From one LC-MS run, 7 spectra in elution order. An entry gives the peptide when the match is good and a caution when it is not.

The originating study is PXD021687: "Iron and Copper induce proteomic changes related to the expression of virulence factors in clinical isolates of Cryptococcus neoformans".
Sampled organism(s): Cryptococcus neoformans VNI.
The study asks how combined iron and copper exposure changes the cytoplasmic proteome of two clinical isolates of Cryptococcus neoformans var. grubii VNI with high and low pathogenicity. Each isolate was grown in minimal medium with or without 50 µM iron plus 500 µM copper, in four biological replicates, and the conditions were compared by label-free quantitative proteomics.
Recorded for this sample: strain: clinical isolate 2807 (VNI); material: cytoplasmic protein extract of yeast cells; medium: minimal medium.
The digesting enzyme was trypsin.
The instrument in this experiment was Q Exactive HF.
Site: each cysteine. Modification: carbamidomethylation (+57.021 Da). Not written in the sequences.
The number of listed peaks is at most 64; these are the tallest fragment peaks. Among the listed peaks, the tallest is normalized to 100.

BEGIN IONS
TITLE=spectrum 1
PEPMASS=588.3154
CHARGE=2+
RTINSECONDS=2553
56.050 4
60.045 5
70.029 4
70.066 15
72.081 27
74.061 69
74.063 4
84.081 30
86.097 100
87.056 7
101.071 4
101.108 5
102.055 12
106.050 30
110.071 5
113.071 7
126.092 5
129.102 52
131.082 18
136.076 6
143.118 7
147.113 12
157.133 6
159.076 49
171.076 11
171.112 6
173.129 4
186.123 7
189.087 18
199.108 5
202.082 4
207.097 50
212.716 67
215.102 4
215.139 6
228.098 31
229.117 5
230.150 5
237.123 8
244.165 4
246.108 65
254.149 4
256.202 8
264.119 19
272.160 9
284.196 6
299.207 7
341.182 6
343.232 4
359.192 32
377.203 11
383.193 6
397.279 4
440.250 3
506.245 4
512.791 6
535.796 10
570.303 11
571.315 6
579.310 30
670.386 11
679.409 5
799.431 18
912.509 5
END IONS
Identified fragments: 106.050 [y1 +S]; 207.097 [y2 +T]; 264.119 [y3 +G]; 377.203 [y4 +I]; 506.245 [y5 +E]; 230.150 [b2 +KT]; 343.232 [b3 +L]; 571.315 [b5 +NN]; 670.386 [b6 +V]; 799.431 [b7 +E]; 912.509 [b8 +I]; 535.796 [b10(2+) +GT]; 189.087 [y2-H2O]; 246.108 [y3-H2O]; 359.192 [y4-H2O]; 440.250 [b4-NH3]; 101.108 [a1]; 579.310 [prec-H2O(2+)]; 131.082 [int GT-CO]; 143.118 [int IG-CO]; 159.076 [int GT]; 171.112 [int IG]; 215.139 [int TL]; 229.117 [int VE]; 254.149 [int IGT-H2O]; 272.160 [int IGT]; 60.045 [imm S]; 72.081 [imm V]; 74.061 [imm T]; 84.081 [imm K-NH3]; 86.097 [imm L/I]; 87.056 [imm N]; 102.055 [imm E]
Suggested sequence: KTLNNVEIGTS [near certain]
Error: -2.7 ppm
Share of listed intensity explained: 68%
Cleavages seen: 8 of 10
Residues the ladder does not order: K1-T2

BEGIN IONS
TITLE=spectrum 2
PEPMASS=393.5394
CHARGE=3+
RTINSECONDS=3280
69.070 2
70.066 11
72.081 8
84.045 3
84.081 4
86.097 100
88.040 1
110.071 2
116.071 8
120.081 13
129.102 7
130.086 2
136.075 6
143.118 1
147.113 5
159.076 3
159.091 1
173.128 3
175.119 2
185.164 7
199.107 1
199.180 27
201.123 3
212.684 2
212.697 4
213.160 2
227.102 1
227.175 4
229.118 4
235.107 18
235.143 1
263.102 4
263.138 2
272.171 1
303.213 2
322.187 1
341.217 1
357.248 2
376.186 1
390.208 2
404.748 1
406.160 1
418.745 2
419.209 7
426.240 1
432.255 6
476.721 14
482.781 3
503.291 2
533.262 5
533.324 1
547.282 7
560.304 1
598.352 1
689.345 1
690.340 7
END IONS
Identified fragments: 147.113 [y1 +K]; 303.213 [y2 +R]; 432.255 [y3 +E]; 547.282 [y4 +D]; 690.340 [y5 +E[+14.0157]]; 419.209 [y6(2+) +F]; 476.721 [y7(2+) +D]; 533.262 [y8(2+) +I]; 227.175 [b2 +LI]; 129.102 [y1-H2O]; 130.086 [y1-NH3]; 199.180 [a2]; 201.123 [int ID-CO]; 229.118 [int ID]; 235.107 [int DF-CO]; 263.102 [int DF]; 376.186 [int IDF]; 406.160 [int DFE[+14.0157]]; 84.045 [imm E-H2O]; 84.081 [imm K-NH3]; 86.097 [imm L/I]; 88.040 [imm D]; 120.081 [imm F]
Suggested sequence: LIDFE[+14.0157]DERK [very likely]
Error: -1.3 ppm
Share of listed intensity explained: 74%
Cleavages seen: 8 of 8
Residues the ladder does not order: none

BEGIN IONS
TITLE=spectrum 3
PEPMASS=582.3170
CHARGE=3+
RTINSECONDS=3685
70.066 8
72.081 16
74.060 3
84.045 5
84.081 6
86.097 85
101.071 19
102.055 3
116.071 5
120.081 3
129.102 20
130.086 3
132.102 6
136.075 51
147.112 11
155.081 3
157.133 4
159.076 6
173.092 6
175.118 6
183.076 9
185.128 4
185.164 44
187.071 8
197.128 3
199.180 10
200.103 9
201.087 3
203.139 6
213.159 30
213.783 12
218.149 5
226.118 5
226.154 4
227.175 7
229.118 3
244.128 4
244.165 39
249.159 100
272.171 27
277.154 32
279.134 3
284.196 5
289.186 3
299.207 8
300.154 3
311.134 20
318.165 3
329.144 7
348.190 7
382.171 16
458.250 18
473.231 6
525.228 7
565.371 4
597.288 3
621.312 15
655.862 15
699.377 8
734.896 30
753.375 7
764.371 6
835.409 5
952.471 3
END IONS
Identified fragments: 147.112 [y1 +K]; 74.060 [y1(2+)]; 218.149 [y2 +A]; 289.186 [y3 +A]; 655.862 [y13(2+)]; 699.377 [y14(2+) +S]; 734.896 [y15(2+) +A]; 277.154 [b2 +YI]; 348.190 [b3 +A]; 129.102 [y1-H2O]; 130.086 [y1-NH3]; 249.159 [a2]; 157.133 [int IA-CO]; 159.076 [int AS]; 173.092 [int AE-CO]; 183.076 [int AE-H2O]; 185.128 [int IA]; 197.128 [int PV]; 201.087 [int AE]; 458.250 [int FGRP]; 70.066 [imm P]; 72.081 [imm V]; 84.045 [imm E-H2O]; 84.081 [imm K-NH3]; 86.097 [imm L/I]; 102.055 [imm E]; 120.081 [imm F]; 136.075 [imm Y]
Suggested sequence: YIASPVFGRPPAAEAAK [likely]

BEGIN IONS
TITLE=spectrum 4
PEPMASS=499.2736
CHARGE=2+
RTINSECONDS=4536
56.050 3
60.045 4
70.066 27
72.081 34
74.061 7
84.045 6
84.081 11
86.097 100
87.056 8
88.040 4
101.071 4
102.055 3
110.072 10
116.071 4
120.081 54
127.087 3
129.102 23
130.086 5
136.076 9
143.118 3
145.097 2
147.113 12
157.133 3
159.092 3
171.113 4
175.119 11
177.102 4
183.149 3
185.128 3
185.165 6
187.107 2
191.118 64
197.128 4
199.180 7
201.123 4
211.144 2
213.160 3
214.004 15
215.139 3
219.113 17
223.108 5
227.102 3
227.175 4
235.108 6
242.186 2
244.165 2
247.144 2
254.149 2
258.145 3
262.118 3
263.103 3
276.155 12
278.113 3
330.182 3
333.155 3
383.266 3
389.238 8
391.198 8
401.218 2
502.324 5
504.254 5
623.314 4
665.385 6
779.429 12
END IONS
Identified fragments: none made
Suggested sequence: no peptide assigned

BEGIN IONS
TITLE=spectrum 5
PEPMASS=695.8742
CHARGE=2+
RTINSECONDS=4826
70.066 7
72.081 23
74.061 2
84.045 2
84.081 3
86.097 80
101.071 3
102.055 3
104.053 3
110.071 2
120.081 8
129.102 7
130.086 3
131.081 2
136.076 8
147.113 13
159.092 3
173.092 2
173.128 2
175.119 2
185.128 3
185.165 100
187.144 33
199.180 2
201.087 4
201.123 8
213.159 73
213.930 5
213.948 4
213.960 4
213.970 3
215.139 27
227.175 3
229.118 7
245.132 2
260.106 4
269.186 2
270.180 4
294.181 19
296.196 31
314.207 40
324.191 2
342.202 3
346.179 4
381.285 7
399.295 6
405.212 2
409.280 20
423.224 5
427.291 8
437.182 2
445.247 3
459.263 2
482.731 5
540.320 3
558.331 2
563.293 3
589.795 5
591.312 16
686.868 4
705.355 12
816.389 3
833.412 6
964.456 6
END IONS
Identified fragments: 147.113 [y1 +K]; 294.181 [y2 +F]; 423.224 [y3 +Q[+0.9840]]; 591.312 [y5 +PA]; 705.355 [y6 +N]; 833.412 [y7 +Q]; 964.456 [y8 +M]; 482.731 [y8(2+)]; 589.795 [y10(2+) +TI]; 213.159 [b2 +IV]; 314.207 [b3 +T]; 427.291 [b4 +I]; 558.331 [b5 +M]; 129.102 [y1-H2O]; 130.086 [y1-NH3]; 405.212 [y3-H2O]; 816.389 [y7-NH3]; 296.196 [b3-H2O]; 409.280 [b4-H2O]; 540.320 [b5-H2O]; 185.165 [a2]; 399.295 [a4]; 686.868 [prec-H2O(2+)]; 173.092 [int AQ[+0.9840]-CO]; 173.128 [int VT-CO]; 187.144 [int TI-CO]; 201.087 [int AQ[+0.9840]]; 201.123 [int VT]; 215.139 [int TI]; 245.132 [int IM]; 260.106 [int MQ]; 346.179 [int TIM]; 445.247 [int VTIM]; 70.066 [imm P]; 72.081 [imm V]; 74.061 [imm T]; 84.045 [imm Q-NH3]; 84.081 [imm K-NH3]; 86.097 [imm L/I]; 101.071 [imm Q]; 104.053 [imm M]; 120.081 [imm F]
Suggested sequence: IVTIMQNPAQ[+0.9840]FK [near certain]
Error: +0.9 ppm
Share of listed intensity explained: 89%
Cleavages seen: 9 of 11
Residues the ladder does not order: I1-V2, P8-A9

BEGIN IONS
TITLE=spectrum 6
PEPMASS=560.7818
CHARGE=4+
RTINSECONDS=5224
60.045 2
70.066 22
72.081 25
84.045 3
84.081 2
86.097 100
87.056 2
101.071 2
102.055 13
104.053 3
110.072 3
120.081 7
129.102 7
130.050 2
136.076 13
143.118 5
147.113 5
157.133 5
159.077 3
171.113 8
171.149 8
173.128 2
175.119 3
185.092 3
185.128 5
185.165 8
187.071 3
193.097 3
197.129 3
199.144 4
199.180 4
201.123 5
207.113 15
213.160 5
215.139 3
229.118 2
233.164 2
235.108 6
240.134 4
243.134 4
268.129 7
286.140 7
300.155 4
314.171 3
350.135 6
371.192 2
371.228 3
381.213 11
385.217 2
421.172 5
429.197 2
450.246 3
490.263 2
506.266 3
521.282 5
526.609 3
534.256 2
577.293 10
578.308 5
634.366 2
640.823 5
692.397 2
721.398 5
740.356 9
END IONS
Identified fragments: 147.113 [y1 +K]; 385.217 [y3 +HT]; 640.823 [y11(2+)]; 526.609 [y14(3+) +PSI]; 235.108 [b2 +AY]; 350.135 [b3 +D]; 421.172 [b4 +A]; 534.256 [b5 +L]; 129.102 [y1-H2O]; 207.113 [a2]; 157.133 [int AL-CO]; 159.077 [int SA]; 173.128 [int SI-CO]; 185.092 [int PS]; 185.128 [int AL]; 187.071 [int DA]; 201.123 [int SI]; 215.139 [int LE-CO]; 243.134 [int LE]; 300.155 [int DAL]; 314.171 [int ALE]; 429.197 [int DALE]; 60.045 [imm S]; 70.066 [imm P]; 84.045 [imm E-H2O]; 84.081 [imm K-NH3]; 86.097 [imm L/I]; 87.056 [imm N]; 102.055 [imm E]; 104.053 [imm M]; 110.072 [imm H]; 136.076 [imm Y]
Suggested sequence: AYDALEPSISAEIMNLHHTK [likely]

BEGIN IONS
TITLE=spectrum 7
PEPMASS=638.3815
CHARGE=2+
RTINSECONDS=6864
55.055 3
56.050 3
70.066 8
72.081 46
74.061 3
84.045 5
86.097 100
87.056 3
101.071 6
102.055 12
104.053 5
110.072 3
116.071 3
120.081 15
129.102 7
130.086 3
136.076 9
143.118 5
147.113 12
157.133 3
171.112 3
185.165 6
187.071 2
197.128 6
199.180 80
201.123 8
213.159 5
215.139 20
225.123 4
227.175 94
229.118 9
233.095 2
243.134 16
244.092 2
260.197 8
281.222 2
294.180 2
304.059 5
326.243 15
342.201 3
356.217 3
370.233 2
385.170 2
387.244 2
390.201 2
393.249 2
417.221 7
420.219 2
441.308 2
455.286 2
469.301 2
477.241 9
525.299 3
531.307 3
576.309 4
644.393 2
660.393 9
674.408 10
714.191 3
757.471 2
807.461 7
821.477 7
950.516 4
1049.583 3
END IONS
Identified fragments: 147.113 [y1 +K]; 260.197 [y2 +L]; 674.408 [y6]; 821.477 [y7 +F]; 950.516 [y8 +E]; 1049.583 [y9 +V]; 525.299 [y9(2+)]; 227.175 [b2 +LL]; 326.243 [b3 +V]; 455.286 [b4 +E]; 129.102 [y1-H2O]; 130.086 [y1-NH3]; 199.180 [a2]; 185.165 [int LV-CO]; 201.123 [int VE-CO]; 213.159 [int LV]; 229.118 [int VE]; 342.201 [int LVE]; 370.233 [int E[+14.0157]IL]; 72.081 [imm V]; 74.061 [imm T]; 84.045 [imm E-H2O]; 86.097 [imm L/I]; 102.055 [imm E]; 120.081 [imm F]
Suggested sequence: LLVEFGTE[+14.0157]ILK [toss-up]; else LLVE[+14.0157]FGTEILK [toss-up]
Too few site-determining ions to place the modification firmly.